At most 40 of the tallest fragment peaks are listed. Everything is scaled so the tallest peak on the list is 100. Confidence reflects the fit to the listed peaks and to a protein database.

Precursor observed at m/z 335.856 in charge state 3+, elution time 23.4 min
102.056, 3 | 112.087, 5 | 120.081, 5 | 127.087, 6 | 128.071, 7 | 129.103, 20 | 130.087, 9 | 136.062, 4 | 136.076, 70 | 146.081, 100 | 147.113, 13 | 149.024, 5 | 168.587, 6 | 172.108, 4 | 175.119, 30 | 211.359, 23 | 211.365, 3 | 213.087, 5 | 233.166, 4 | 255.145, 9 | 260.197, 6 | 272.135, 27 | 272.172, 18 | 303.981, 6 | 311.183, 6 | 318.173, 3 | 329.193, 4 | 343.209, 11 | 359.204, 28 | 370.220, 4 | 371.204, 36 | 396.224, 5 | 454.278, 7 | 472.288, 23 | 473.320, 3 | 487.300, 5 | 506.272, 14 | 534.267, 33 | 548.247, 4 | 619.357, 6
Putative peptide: RDVYLSPR (0.99)
Modified residues: none
Molecular formula: C44H72N14O13
Monoisotopic mass: 1004.5403 Da
Bonds covered: 6 of 7
Measured neutral mass: 1004.546 Da
Marked peaks:
102.056, 3 "n/a" | 112.087, 5 "imm R-NH3" | 120.081, 5 "n/a" | 127.087, 6 "n/a" | 128.071, 7 "n/a" | 129.103, 20 "n/a" | 130.087, 9 "n/a" | 136.062, 4 "n/a" | 136.076, 70 "imm Y" | 146.081, 100 "n/a" | 147.113, 13 "n/a" | 149.024, 5 "n/a" | 168.587, 6 "n/a" | 172.108, 4 "n/a" | 175.119, 30 "y1" | 211.359, 23 "n/a" | 211.365, 3 "n/a" | 213.087, 5 "n/a" | 233.166, 4 "n/a" | 255.145, 9 "y2-NH3" | 260.197, 6 "n/a" | 272.135, 27 "b2" | 272.172, 18 "y2" | 303.981, 6 "n/a" | 311.183, 6 "n/a" | 318.173, 3 "n/a" | 329.193, 4 "n/a" | 343.209, 11 "a3" | 359.204, 28 "y3" | 370.220, 4 "n/a" | 371.204, 36 "b3" | 396.224, 5 "n/a" | 454.278, 7 "y4-H2O" | 472.288, 23 "y4" | 473.320, 3 "n/a" | 487.300, 5 "n/a" | 506.272, 14 "a4" | 534.267, 33 "b4" | 548.247, 4 "n/a" | 619.357, 6 "n/a"

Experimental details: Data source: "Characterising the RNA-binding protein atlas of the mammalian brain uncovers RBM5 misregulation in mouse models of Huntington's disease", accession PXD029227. The sample was sourced from Mus musculus. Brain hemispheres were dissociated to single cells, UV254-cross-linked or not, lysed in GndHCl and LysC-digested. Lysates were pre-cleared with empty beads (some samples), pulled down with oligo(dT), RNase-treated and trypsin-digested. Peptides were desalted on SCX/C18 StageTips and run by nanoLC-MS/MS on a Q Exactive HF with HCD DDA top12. Recorded for this sample: material: brain hemisphere dissociated cells; genotype: wild type (R6/2 littermate); treatment: UV cross-linked (254 nm); extract: oligo(dT) pull-down of RNA-bound peptides; method: Q Exactive HF, C18 nanoLC, DDA. The proteins underwent trypsin digestion. Dissociation method: HCD.